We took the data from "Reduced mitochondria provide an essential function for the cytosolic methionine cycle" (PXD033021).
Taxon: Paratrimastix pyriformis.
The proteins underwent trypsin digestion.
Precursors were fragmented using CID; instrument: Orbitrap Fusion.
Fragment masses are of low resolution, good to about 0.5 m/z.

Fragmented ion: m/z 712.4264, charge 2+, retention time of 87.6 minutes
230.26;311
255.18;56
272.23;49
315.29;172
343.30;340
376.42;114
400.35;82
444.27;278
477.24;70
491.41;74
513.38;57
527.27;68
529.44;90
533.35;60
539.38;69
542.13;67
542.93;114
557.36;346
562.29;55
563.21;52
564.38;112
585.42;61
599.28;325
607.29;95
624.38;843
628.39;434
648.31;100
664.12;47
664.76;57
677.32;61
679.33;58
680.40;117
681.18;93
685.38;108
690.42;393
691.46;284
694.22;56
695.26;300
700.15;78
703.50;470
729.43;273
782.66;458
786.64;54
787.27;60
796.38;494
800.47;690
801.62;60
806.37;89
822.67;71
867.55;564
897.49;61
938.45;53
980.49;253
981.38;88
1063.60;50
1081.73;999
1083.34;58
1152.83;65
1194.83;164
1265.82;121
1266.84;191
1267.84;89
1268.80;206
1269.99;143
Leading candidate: (tmt)-ITLATAPPSAPR (almost certain, 99%)
PTMs: a TMT 6/10/11-plex tag on the N-terminus | Share of listed intensity explained: 60% | Backbone bonds with an ion: 7 of 11 | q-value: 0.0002 | Protein: DnaJ subfamily C member 7 (PAPYR_2266, A0ABQ8UT24) | Protein positions: 108-119 | Organism: Paratrimastix pyriformis | Measured neutral mass: 1422.838 Da | Order taken from the database: I1-T2, P8-A10, P11-R12
Assignments:
255.18 y2-NH3+
272.23 y2+
315.29 a1+
343.30 b1+ or y3+
444.27 b2+
527.27 y5+
529.44 a3+
539.38 b3-H2O+
557.36 b3+
607.29 y6-NH3+
624.38 y6+
628.39 b4+
677.32 y7-H2O+
695.26 y7+
703.50 precursor-H2O++
729.43 b5+
796.38 y8+
800.47 b6+
801.62 b6+ M+1
867.55 y9+
897.49 b7+
980.49 y10+
981.38 y10+ M+1
1081.73 y11+ or b9+
1152.83 b10+